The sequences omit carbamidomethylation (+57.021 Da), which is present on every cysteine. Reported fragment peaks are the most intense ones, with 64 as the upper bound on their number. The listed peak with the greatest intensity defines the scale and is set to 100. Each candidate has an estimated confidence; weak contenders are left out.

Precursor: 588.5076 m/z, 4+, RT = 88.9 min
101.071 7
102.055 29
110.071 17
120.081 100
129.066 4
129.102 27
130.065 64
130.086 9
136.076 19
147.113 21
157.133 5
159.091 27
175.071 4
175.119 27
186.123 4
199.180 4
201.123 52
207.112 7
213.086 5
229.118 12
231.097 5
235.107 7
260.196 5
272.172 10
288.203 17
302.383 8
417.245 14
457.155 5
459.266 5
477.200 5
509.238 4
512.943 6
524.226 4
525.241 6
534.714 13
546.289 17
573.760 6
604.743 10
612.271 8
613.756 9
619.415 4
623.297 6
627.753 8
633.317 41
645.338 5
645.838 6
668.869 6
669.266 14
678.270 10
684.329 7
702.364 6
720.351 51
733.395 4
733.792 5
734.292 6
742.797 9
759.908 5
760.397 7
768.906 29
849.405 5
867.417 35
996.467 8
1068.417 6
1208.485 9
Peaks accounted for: {"120.081": "F immonium", "720.351": "y6", "633.317": "y5", "867.417": "y7", "102.055": "E immonium", "159.091": "W immonium", "175.119": "y1", "546.289": "y4", "110.071": "H immonium", "288.203": "y2", "669.266": "b12-H2O^2", "417.245": "y3", "534.714": "b10^2", "678.270": "b12^2", "742.797": "b13^2", "627.753": "b11^2", "996.467": "y8", "612.271": "b6", "207.112": "int. FS-CO", "235.107": "int. FS", "734.292": "b13-NH3^2", "525.241": "b5", "1068.417": "b10", "733.792": "b13-H2O^2", "213.086": "int. TE-H2O", "457.155": "int. PEDD", "849.405": "y7-H2O", "231.097": "int. TE", "477.200": "b9^2", "175.071": "a2", "186.123": "int. KG"}
ID: SDKGHSPEDDWTEFSSEEIR 99%
PTMs: none
Matched intensity: 57%
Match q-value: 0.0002
Neutral mass: 2350.001 Da
Order not fixed by the main ion series: S1-H5, P7-D9

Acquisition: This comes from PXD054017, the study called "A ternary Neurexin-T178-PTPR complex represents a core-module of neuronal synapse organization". Species listed for the study: Mus musculus and Rattus norvegicus. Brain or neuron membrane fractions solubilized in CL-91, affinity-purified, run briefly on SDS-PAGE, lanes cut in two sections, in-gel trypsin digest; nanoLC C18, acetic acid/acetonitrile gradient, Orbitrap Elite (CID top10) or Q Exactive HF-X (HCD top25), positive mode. Experimental condition: material: brain membrane fraction; treatment: none (input membranes); method: Q Exactive HF-X, HCD top25. enzyme=trypsin. Ions fragmented via HCD.